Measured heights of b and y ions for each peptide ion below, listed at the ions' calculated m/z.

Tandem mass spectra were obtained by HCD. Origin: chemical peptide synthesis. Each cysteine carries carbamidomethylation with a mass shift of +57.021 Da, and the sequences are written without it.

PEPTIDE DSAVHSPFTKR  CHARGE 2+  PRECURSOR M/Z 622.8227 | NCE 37
BEGIN PEAKS
175.1190; 40 (y1)
203.0663; 14 (b2)
274.1034; 31 (b3)
303.2139; 5 (y2)
324.6950; 3 (y5++)
368.2110; 2 (y6++)
373.1718; 6 (b4)
404.2616; 3 (y3)
436.7405; 24 (y7++)
486.2747; 4 (y8++)
510.2307; 16 (b5)
521.7933; 3 (y9++)
551.3300; 4 (y4)
565.3093; 5 (y10++)
597.2627; 8 (b6)
648.3828; 95 (y5)
735.4148; 100 (y6)
872.4737; 98 (y7)
971.5421; 13 (y8)
1042.5792; 4 (y9)
END PEAKS

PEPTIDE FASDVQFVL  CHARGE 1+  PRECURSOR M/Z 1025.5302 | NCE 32
BEGIN PEAKS
219.1128; 44 (b2)
231.1703; 9 (y2)
306.1448; 17 (b3)
421.1718; 100 (b4)
506.2973; 7 (y4)
520.2402; 70 (b5)
648.2988; 59 (b6)
795.3672; 43 (b7)
894.4356; 8 (b8)
END PEAKS

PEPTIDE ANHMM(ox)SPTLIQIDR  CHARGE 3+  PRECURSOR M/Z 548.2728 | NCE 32
BEGIN PEAKS
175.1190; 25 (y1)
186.0873; 1 (b2)
266.1479; 2 (y4++)
290.1459; 10 (y2)
322.6899; 8 (y5++)
323.1462; 7 (b3)
344.6307; 4 (b6++)
393.1571; 5 (b7++)
403.2299; 38 (y3)
443.6809; 7 (b8++)
478.2822; 6 (y8++)
500.2230; 6 (b9++)
531.2885; 100 (y4)
601.2221; 10 (b5)
644.3726; 73 (y5)
688.2542; 25 (b6)
729.3656; 2 (y12++)
757.4567; 29 (y6)
858.5043; 13 (y7)
886.3546; 12 (b8)
955.5571; 14 (y8)
999.4387; 14 (b9)
1112.5227; 1 (b10)
END PEAKS

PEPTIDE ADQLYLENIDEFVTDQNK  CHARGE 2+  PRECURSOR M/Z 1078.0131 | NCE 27
BEGIN PEAKS
147.1128; 4 (y1)
187.0713; 8 (b2)
261.1557; 15 (y2)
315.1299; 100 (b3)
389.2143; 16 (y3)
428.2140; 62 (b4)
504.2412; 30 (y4)
591.2773; 49 (b5)
605.2889; 85 (y5)
704.3614; 60 (b6)
833.4039; 18 (b7)
851.4258; 26 (y7)
864.4098; 2 (y14++)
920.9518; 1 (y15++)
947.4469; 9 (b8)
980.4683; 18 (y8)
984.9811; 2 (y16++)
1060.5310; 20 (b9)
1095.4952; 62 (y9)
1175.5579; 2 (b10)
1208.5793; 21 (y10)
1304.6005; 5 (b11)
1322.6223; 48 (y11)
1451.6689; 54 (y12)
1550.7373; 3 (b13)
1564.7489; 50 (y13)
1727.8123; 27 (y14)
1840.8964; 4 (y15)
END PEAKS